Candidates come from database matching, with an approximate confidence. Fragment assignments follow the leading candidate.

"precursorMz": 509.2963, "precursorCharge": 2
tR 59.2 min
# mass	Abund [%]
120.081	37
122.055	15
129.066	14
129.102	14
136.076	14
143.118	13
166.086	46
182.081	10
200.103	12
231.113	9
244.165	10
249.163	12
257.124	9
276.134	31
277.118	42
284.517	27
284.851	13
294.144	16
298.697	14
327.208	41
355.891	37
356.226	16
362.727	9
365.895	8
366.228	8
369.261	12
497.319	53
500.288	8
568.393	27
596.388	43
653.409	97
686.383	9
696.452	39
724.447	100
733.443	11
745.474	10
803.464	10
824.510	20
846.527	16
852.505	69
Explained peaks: {"imm(F)": 120.081, "internal GA": 129.066, "y1": 166.086, "internal AQ": 200.103, "b4²⁺": 249.163, "internal GAQ": 257.124, "y2-H2O": 276.134, "y2-NH3": 277.118, "y2": 294.144, "b5²⁺": 298.697, "b6²⁺": 327.208, "b7²⁺": 362.727, "b3": 369.261, "b4": 497.319, "precursor-H2O²⁺": 500.288, "a5": 568.393, "b5": 596.388, "b6": 653.409, "a7": 696.452, "b7": 724.447, "a8": 824.510, "b8": 852.505}
Peptide candidates:
1. RVIQVGAQF (99%)
Calculated mass: 1016.5767 Da
Matched intensity: 75%
Bonds covered: 6 of 8
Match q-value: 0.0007
Residues whose order the peaks leave open: R1-I3

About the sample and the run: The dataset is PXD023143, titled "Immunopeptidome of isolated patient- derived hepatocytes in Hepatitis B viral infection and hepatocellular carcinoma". Taxonomy: Homo sapiens. The study maps HLA class I peptides presented by primary hepatocytes isolated from liver tissue of patients with HBV infection and/or hepatocellular carcinoma, to find HBV-derived and tumour-associated antigen peptides for immunotherapy. Hepatocytes from tumour-free and tumour tissues were isolated without perfusion, HLA-I complexes were immunoprecipitated, and the eluted peptides were identified by LC-MS/MS. The spectra come from peptides that were not subjected to protease digestion. MS2 spectra: HCD, acquired on Orbitrap Fusion Lumos.